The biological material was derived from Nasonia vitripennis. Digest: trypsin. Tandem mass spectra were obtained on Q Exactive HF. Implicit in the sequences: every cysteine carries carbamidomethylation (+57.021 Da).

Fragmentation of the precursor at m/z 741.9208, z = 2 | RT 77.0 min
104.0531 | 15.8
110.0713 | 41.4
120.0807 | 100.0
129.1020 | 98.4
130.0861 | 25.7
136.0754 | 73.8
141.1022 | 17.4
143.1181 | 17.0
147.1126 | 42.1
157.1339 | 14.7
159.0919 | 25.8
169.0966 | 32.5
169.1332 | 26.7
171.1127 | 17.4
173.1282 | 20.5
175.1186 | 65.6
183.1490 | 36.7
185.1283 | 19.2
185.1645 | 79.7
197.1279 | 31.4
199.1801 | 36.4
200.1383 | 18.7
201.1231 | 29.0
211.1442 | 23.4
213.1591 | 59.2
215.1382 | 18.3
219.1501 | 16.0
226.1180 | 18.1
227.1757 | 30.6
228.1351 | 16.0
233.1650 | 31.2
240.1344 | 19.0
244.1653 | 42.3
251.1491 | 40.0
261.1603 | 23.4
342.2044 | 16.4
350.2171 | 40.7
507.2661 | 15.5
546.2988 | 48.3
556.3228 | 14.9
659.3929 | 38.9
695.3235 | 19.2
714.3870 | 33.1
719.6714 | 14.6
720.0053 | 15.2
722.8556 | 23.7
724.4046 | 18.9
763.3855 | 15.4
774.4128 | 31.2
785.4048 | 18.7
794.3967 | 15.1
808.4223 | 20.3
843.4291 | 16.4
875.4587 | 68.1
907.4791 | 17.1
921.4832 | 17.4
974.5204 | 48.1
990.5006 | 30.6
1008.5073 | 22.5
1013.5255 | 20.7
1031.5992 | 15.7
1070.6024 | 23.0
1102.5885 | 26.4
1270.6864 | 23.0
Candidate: IVEASGDLIIDIPK (90%)
PTMs: none
Theoretical neutral mass: 1481.8341 Da
Precursor mass error: -4.8 ppm
Bonds covered: 6 of 13
Neutral mass: 1481.827 Da
Order taken from the database: I1-V2, S5-L8, I9-I12
Peak identities:
129.1020 → y1-H2O
185.1645 → a2
213.1591 → b2
244.1653 → y2
147.1126 → y1
130.0861 → y1-NH3
1270.6864 → y12
1070.6024 → y10
785.4048 → b8
342.2044 → b3
Probably mixed in: IHVPLTMESIQVTDLGTNVR (3+), giving y1 175.1186, b2 251.1491, b3 350.2171, y5 546.2988, y7 774.4128, y8 875.4587, b8 921.4832, y9 974.5204, y10 1102.5885